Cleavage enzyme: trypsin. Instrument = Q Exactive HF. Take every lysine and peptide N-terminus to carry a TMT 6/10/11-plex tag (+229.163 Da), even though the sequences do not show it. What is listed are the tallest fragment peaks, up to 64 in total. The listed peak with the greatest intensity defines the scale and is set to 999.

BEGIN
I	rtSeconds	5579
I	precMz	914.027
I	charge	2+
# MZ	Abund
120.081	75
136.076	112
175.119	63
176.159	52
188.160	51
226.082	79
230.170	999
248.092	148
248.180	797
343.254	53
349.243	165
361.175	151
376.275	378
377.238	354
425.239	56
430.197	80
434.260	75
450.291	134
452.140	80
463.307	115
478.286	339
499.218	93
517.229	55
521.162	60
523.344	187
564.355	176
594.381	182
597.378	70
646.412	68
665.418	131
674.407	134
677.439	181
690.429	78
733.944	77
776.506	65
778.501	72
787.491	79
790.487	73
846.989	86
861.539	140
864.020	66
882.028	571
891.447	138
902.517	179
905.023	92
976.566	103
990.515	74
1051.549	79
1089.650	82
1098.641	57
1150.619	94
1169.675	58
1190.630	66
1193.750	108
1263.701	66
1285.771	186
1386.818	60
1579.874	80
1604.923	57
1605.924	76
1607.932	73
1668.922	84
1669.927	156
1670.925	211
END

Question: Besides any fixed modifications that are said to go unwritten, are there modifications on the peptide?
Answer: Yes. Modification entry: oxidation on M7.

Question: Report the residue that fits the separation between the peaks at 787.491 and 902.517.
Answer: The spacing comes out at 115.026. That corresponds to aspartate (D), residue mass 115.027.

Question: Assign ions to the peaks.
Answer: 230.170 [whole tag] | 882.028 [prec-CH4SO^2+] | 376.275 [y1] | 377.238 [b1] | 478.286 [b2] | 523.344 [y2] | 1285.771 [y10-CH4SO] | 594.381 [y3] | 902.517 [b6] | 349.243 [a1] | 861.539 [y6-CH4SO] | 450.291 [a2] | 674.407 [b4] | 665.418 [y4] | 976.566 [y7-CH4SO] | 905.023 [prec-H2O^2+] | 1089.650 [y8-CH4SO] | 787.491 [b5] | 120.081 [imm. F] | 778.501 [y5] | 646.412 [a4] | 1386.818 [y11-CH4SO] | 1169.675 [b9-CH4SO] | 1098.641 [b8-CH4SO] | 425.239 [int. PVLD]

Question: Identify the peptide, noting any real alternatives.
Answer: FTPVLDM[+15.9949]LAAFK
P(correct): 99%

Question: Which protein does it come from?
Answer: Phosphorylase b kinase regulatory subunit (PHKB, F7CHY6), residues 640 to 651.

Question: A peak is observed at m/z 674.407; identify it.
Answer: The ion b4 gives the peak at m/z 674.407; it corresponds to the first 4 residues (FTPV), charge 1+.

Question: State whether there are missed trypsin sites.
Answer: The peptide contains none.

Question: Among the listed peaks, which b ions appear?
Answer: b1, b2, b4, b5 and b6.